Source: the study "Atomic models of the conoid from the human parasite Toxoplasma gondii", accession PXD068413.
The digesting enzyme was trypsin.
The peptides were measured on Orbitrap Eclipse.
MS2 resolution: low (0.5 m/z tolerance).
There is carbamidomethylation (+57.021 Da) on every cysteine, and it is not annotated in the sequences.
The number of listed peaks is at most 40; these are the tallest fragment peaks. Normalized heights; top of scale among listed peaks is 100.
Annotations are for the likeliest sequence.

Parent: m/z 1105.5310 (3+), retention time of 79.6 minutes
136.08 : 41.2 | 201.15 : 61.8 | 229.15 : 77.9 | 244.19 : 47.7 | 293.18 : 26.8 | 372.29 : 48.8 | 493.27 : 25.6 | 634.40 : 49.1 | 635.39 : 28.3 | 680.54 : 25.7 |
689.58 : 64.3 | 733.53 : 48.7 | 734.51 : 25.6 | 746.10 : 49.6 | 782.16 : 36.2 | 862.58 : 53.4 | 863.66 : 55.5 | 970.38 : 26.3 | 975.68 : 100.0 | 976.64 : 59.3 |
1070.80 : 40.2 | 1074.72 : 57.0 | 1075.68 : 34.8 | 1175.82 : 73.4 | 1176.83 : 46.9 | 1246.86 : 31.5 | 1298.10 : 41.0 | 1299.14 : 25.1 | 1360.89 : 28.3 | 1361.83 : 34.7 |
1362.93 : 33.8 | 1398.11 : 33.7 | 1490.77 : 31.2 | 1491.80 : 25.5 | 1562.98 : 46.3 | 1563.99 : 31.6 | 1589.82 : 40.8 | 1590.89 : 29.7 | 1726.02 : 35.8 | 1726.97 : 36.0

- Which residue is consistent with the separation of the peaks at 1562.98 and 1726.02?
  Gap: 163.04 | Match: tyrosine (Y) | Residue mass: 163.06

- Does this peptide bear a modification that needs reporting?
  Yes. Mods: oxidation on M12.

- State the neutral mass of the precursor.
  With 1.00728 as the proton mass, (m/z − 1.00728) × 3 = 3313.571 Da.

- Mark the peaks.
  {"y2": 244.19, "y3": 372.29, "y5": 634.40, "y6": 733.53, "y7": 862.58, "y8": 975.68, "y9": 1074.72, "y10": 1175.82, "y11": 1246.86, "y12": 1360.89, "y14": 1562.98, "y14^2": 782.16, "y15": 1726.02, "y15^2": 863.66, "y23^2": 1298.10, "y25^2": 1398.11, "b2": 229.15, "b12^2": 689.58, "b13": 1490.77, "b13^2": 746.10, "b14": 1589.82, "b19^2": 1070.80, "b12-18^2": 680.54, "a2": 201.15, "a4": 493.27, "Y immonium": 136.08, "y6 13C": 734.51, "y8 13C": 976.64, "y9 13C": 1075.68, "y10 13C": 1176.83, "b13 13C": 1491.80, "y14 13C": 1563.99, "b14 13C": 1590.89, "y15 13C": 1726.97}

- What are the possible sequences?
  VEYEAEGIDHSM(+15.99)IVYSDNATVLEVFDKPK
Match confidence: secure
Could also be: -